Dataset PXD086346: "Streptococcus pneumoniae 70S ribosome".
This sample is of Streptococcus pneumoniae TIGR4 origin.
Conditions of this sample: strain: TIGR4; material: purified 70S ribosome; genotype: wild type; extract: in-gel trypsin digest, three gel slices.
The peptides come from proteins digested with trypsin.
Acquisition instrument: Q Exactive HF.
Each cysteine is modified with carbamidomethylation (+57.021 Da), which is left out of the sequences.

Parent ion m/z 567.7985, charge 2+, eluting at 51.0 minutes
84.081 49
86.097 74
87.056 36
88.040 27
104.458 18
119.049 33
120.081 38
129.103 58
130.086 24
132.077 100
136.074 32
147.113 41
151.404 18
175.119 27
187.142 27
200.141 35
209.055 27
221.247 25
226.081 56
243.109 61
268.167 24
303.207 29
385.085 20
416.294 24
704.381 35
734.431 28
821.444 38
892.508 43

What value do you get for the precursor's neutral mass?
In daltons, 1133.582, from (m/z − 1.00728) × 2.

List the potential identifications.
* NQASGFNLGVK - 99%

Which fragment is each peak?
86.097: L/I immonium
243.109: b2+
129.103: y1-H2O+
226.081: b2-NH3+
84.081: K-NH3 immonium
892.508: y9+
147.113: y1+
821.444: y8+
120.081: F immonium
87.056: a1+
303.207: y3+
734.431: y7+
416.294: y4+
130.086: y1-NH3+

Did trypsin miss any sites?
There are none.